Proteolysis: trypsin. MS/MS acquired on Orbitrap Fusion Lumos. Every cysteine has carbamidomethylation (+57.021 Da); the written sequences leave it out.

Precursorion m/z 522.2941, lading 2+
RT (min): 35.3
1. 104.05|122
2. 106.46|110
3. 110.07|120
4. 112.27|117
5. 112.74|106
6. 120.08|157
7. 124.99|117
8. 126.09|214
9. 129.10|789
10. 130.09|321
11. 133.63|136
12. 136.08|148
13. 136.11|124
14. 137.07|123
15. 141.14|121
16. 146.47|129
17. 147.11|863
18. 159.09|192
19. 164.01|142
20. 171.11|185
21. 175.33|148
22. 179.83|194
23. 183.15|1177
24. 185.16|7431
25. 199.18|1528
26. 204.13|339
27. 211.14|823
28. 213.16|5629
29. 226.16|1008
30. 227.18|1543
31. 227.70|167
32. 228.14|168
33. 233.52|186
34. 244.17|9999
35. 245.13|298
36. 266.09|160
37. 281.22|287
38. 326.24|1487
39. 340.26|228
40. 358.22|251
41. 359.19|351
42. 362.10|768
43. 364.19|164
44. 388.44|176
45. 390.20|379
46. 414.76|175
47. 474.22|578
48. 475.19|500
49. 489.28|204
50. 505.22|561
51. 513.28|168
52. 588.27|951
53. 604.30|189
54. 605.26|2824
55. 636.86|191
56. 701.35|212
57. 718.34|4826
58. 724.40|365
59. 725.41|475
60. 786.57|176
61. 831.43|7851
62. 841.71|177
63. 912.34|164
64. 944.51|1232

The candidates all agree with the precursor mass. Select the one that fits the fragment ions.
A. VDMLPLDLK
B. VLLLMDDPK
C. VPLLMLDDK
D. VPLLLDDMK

B, namely VLLLMDDPK. Series b and y, matched ions: 2 for A, 10 for B, 2 for C and 2 for D.

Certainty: 0.99
Interpreted peaks: y1+ +K 147.11, y2+ +P 244.17, y3+ +D 359.19, y4+ +D 474.22, y5+ +M 605.26, y6+ +L 718.34, y7+ +L 831.43, y8+ +L 944.51, b2+ +VL 213.16, b3+ +L 326.24, y1-H2O+ 129.10, y1-NH3+ 130.09, y2-H2O+ 226.16, a2+ 185.16, int. LL-CO 199.18, int. LL 227.18, int. LM 245.13, int. LLL 340.26, int. LLM 358.22, int. MDD 362.10, int. LMDD 475.19, Imm-M 104.05